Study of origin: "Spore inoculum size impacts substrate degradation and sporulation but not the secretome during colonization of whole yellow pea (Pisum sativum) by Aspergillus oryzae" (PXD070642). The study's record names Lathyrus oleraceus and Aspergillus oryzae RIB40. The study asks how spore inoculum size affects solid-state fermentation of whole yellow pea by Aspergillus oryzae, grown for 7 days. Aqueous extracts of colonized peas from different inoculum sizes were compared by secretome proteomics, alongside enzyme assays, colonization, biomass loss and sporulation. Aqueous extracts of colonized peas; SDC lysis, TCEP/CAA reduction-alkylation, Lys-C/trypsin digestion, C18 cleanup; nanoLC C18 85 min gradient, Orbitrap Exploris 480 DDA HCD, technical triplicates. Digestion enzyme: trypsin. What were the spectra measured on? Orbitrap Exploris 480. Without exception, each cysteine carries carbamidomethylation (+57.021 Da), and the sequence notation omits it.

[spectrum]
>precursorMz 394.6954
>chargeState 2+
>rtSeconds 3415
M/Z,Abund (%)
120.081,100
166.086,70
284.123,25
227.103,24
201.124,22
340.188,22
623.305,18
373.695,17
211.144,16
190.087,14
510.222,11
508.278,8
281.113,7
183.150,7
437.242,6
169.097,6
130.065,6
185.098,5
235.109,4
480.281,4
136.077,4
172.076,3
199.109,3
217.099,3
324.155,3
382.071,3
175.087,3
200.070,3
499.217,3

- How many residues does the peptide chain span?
  The peptide has 7 residues.

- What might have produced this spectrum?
  LPEPADF
Conf.: 0.98

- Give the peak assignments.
  166.086 y1
281.113 y2
211.144 b2
340.188 b3
437.242 b4
508.278 b5
623.305 b6
183.150 a2
480.281 a5
169.097 internal-PA
199.109 internal-PE-CO
227.103 internal-PE
284.123 internal-PAD
324.155 internal-PEP
510.222 internal-PEPAD
120.081 immonium F

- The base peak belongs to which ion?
  Assignment for m/z 120.081: immonium F, i.e. the immonium ion of phenylalanine.

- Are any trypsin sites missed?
  No, none.

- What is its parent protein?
  DNA, SC103 (AO090103000073, Q2TYX2, Aspergillus oryzae), residues 486 to 492.

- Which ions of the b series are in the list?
  b2, b3, b4, b5 and b6.